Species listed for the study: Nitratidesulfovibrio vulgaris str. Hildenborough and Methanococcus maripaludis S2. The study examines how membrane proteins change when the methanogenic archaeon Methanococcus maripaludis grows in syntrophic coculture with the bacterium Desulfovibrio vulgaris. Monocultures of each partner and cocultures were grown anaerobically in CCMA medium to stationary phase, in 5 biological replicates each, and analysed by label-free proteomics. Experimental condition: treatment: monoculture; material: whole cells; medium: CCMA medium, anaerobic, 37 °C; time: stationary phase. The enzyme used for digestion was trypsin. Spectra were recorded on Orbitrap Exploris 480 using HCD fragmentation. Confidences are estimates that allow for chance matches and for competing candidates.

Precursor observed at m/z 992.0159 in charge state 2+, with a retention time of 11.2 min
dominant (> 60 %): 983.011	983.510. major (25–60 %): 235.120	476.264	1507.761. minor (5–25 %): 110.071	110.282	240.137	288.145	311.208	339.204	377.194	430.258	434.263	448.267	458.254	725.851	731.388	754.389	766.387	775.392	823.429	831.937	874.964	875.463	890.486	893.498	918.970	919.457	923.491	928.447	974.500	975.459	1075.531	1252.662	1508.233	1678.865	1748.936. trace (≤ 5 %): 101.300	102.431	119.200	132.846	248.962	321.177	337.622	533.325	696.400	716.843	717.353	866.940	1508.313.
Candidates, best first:
* HPAAVPGTPQHGHYVISSK 0.99
Molecular formula: C89H135N27O25; Calculated monoisotopic mass: 1982.0122 Da; Error: +2.5 ppm; Intensity explained: 85%; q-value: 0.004; Measured neutral mass: 1982.017 Da; Order not fixed by the main ion series: P6-T8, P9-H11, G12-H13
Fragment ions:
321.177 y3
434.263 y4
533.325 y5
696.400 y6
890.486 y8
1252.662 y11
1507.761 y14
754.389 y14²⁺
1748.936 y17
874.964 y17²⁺
923.491 y18²⁺
235.120 b2
377.194 b4
476.264 b5
731.388 b8
725.851 b14²⁺
775.392 b15²⁺
831.937 b16²⁺
875.463 b17²⁺
918.970 b18²⁺
288.145 b3-H2O
458.254 b5-H2O
1075.531 b11-H2O
716.843 b14-H2O²⁺
717.353 b14-NH3²⁺
766.387 b15-H2O²⁺
823.429 b16-NH3²⁺
866.940 b17-NH3²⁺
448.267 a5
983.011 prec-H2O²⁺
983.510 prec-NH3²⁺
240.137 int PAA
339.204 int PAAV
110.071 imm(H)